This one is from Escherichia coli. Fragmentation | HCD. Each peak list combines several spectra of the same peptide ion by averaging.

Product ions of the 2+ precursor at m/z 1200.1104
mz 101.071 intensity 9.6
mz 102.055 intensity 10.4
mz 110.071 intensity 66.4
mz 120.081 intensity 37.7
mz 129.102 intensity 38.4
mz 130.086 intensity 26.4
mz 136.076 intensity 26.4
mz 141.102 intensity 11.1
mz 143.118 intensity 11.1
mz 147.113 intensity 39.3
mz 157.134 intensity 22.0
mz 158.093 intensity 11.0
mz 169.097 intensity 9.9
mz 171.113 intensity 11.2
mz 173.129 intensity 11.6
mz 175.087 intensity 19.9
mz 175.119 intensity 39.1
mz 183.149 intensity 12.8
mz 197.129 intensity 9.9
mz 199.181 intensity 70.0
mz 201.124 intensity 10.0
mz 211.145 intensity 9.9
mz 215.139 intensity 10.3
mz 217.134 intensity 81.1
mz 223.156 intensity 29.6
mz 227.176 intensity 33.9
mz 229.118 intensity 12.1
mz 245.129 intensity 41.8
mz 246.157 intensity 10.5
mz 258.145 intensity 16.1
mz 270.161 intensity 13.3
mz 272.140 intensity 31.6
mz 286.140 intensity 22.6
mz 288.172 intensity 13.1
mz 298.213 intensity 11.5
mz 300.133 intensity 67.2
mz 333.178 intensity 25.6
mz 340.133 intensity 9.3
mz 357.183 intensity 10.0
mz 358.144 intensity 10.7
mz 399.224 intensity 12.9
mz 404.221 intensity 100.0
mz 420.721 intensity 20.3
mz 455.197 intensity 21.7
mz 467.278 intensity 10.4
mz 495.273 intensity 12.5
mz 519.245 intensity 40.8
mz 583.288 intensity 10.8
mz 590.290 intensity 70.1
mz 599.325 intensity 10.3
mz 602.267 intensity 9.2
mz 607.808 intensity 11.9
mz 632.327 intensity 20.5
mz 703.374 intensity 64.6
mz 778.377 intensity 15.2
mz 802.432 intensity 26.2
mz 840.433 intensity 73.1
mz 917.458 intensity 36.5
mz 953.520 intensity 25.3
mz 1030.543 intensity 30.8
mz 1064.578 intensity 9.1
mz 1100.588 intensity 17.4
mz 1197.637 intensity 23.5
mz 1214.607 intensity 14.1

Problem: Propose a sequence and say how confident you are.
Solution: VADAIESRC[+57.0215]SLPFLHIADATGR
P(correct): 99%
Runners-up: none close

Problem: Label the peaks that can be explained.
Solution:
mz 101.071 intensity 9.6 unknown
mz 102.055 intensity 10.4 imm(E)
mz 110.071 intensity 66.4 imm(H)
mz 120.081 intensity 37.7 imm(F)
mz 129.102 intensity 38.4 unknown
mz 130.086 intensity 26.4 unknown
mz 136.076 intensity 26.4 unknown
mz 141.102 intensity 11.1 unknown
mz 143.118 intensity 11.1 a(2)
mz 147.113 intensity 39.3 unknown
mz 157.134 intensity 22.0 unknown
mz 158.093 intensity 11.0 y(1)-NH3
mz 169.097 intensity 9.9 unknown
mz 171.113 intensity 11.2 b(2)
mz 173.129 intensity 11.6 int. SL-CO
mz 175.087 intensity 19.9 unknown
mz 175.119 intensity 39.1 y(1)
mz 183.149 intensity 12.8 int. LP-CO
mz 197.129 intensity 9.9 unknown
mz 199.181 intensity 70.0 unknown
mz 201.124 intensity 10.0 int. SL
mz 211.145 intensity 9.9 int. LP
mz 215.139 intensity 10.3 unknown
mz 217.134 intensity 81.1 int. PF-CO
mz 223.156 intensity 29.6 unknown
mz 227.176 intensity 33.9 unknown
mz 229.118 intensity 12.1 unknown
mz 245.129 intensity 41.8 int. PF
mz 246.157 intensity 10.5 unknown
mz 258.145 intensity 16.1 a(3)
mz 270.161 intensity 13.3 unknown
mz 272.140 intensity 31.6 unknown
mz 286.140 intensity 22.6 b(3)
mz 288.172 intensity 13.1 unknown
mz 298.213 intensity 11.5 unknown
mz 300.133 intensity 67.2 unknown
mz 333.178 intensity 25.6 unknown
mz 340.133 intensity 9.3 unknown
mz 357.183 intensity 10.0 b(4)
mz 358.144 intensity 10.7 unknown
mz 399.224 intensity 12.9 unknown
mz 404.221 intensity 100.0 y(4)
mz 420.721 intensity 20.3 unknown
mz 455.197 intensity 21.7 unknown
mz 467.278 intensity 10.4 unknown
mz 495.273 intensity 12.5 int. PFLH
mz 519.245 intensity 40.8 unknown
mz 583.288 intensity 10.8 unknown
mz 590.290 intensity 70.1 y(6)
mz 599.325 intensity 10.3 unknown
mz 602.267 intensity 9.2 unknown
mz 607.808 intensity 11.9 unknown
mz 632.327 intensity 20.5 unknown
mz 703.374 intensity 64.6 y(7)
mz 778.377 intensity 15.2 unknown
mz 802.432 intensity 26.2 unknown
mz 840.433 intensity 73.1 y(8)
mz 917.458 intensity 36.5 unknown
mz 953.520 intensity 25.3 y(9)
mz 1030.543 intensity 30.8 unknown
mz 1064.578 intensity 9.1 unknown
mz 1100.588 intensity 17.4 y(10)
mz 1197.637 intensity 23.5 y(11)
mz 1214.607 intensity 14.1 unknown